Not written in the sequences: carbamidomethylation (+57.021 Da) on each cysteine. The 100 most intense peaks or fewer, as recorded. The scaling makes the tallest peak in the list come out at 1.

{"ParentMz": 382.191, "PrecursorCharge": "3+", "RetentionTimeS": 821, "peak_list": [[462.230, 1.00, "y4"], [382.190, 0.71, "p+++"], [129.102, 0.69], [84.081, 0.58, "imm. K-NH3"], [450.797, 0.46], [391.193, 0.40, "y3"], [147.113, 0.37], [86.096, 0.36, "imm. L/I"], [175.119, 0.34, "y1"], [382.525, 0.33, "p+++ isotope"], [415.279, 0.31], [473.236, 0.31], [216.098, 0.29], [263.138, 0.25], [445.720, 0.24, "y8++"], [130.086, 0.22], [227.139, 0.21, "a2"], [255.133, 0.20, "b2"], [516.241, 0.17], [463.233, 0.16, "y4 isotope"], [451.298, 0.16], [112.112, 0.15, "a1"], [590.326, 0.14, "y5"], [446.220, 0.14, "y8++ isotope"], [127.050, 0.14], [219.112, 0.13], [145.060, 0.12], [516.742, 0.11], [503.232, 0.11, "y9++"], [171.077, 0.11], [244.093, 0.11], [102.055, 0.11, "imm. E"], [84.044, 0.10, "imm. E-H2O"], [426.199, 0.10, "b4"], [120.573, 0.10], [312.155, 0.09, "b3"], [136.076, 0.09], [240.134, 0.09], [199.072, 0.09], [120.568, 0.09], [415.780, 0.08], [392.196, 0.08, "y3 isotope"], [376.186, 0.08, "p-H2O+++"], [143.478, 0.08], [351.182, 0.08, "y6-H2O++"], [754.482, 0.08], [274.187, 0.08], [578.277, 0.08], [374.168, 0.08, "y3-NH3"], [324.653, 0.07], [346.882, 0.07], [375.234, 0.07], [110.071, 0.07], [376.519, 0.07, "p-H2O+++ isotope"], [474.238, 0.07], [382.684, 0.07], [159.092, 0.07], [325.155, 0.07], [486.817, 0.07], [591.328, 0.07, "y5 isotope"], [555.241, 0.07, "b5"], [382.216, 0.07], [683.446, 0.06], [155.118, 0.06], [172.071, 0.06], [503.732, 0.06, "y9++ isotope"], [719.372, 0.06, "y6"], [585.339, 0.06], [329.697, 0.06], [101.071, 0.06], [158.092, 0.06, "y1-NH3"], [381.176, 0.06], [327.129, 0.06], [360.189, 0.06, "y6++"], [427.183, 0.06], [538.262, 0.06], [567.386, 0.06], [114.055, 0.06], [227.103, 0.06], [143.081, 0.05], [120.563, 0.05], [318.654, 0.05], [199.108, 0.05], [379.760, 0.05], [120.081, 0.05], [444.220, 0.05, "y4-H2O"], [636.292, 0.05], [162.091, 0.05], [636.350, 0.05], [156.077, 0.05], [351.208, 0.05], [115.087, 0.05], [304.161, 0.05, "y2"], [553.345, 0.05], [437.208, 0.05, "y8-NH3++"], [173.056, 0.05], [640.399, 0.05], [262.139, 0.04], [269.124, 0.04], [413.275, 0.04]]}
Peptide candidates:
1) (+26)-LDGNEKASER: 0.80
Precursor neutral mass: 1143.551 Da

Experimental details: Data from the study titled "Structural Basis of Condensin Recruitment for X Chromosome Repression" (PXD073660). The sample under study is from Caenorhabditis elegans. Experimental condition: treatment: BS3 cross-linking; dose: 0.5 mM BS3; extract: in-gel trypsin digest of cross-linked bands. Proteins were cut into peptides with trypsin. Analysis was carried out on Orbitrap Ascend.